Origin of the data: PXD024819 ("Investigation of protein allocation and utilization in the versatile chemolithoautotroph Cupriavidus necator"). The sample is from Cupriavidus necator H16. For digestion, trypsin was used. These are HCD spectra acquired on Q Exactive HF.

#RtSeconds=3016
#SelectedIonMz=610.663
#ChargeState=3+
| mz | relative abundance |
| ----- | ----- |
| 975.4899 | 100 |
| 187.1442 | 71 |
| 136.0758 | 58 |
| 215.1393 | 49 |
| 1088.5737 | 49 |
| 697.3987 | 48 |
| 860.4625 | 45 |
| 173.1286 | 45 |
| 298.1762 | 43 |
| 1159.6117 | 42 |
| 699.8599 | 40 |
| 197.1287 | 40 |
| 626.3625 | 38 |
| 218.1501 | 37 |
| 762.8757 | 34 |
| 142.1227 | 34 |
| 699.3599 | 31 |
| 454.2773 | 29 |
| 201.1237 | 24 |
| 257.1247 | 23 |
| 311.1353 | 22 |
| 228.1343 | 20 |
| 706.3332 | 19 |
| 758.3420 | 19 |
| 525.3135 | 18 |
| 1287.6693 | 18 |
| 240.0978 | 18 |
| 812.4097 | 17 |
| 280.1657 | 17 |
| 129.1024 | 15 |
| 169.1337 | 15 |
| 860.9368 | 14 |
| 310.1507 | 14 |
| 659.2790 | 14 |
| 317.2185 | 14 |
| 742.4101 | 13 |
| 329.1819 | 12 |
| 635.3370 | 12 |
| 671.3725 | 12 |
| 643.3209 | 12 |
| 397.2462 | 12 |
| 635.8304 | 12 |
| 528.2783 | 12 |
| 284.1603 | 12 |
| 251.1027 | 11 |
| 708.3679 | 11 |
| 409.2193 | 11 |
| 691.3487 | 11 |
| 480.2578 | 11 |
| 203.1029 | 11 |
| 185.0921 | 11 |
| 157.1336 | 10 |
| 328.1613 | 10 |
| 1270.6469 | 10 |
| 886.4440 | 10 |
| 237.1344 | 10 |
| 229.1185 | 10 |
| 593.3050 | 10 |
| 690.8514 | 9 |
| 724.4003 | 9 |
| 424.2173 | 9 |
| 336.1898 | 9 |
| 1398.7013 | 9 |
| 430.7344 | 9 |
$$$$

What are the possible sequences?
ITTVQQAIDYATAHVKA, confident, 99%

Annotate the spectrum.
- 136.0758: imm Y
- 185.0921: int(TT-H2O)
- 187.1442: a2
- 197.1287: b2-H2O
- 201.1237: y2-NH3
- 203.1029: int(TT)
- 215.1393: b2
- 218.1501: y2
- 228.1343: int(VQ)
- 229.1185: int(ID)
- 237.1344: int(HV)
- 257.1247: int(QQ)
- 298.1762: b3-H2O
- 310.1507: int(TAH)
- 317.2185: y3
- 328.1613: int(QQA)
- 329.1819: int(TVQ)
- 397.2462: b4-H2O
- 409.2193: int(TAHV)
- 430.7344: y8^2
- 454.2773: y4
- 525.3135: y5
- 626.3625: y6
- 635.3370: y12-H2O^2
- 635.8304: y12-NH3^2
- 671.3725: b6
- 697.3987: y7
- 699.3599: y13-H2O^2
- 699.8599: y13-NH3^2
- 708.3679: y13^2
- 724.4003: b7-H2O
- 742.4101: b7
- 860.4625: y8
- 975.4899: y9
- 1088.5737: y10
- 1159.6117: y11
- 1270.6469: y12-NH3
- 1287.6693: y12
- 1398.7013: y13-NH3

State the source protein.
Acyl carrier protein (acpP, Q0K8M2), residues 63 to 79.

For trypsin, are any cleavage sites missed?
No cut occurred after K16, so the count is 1.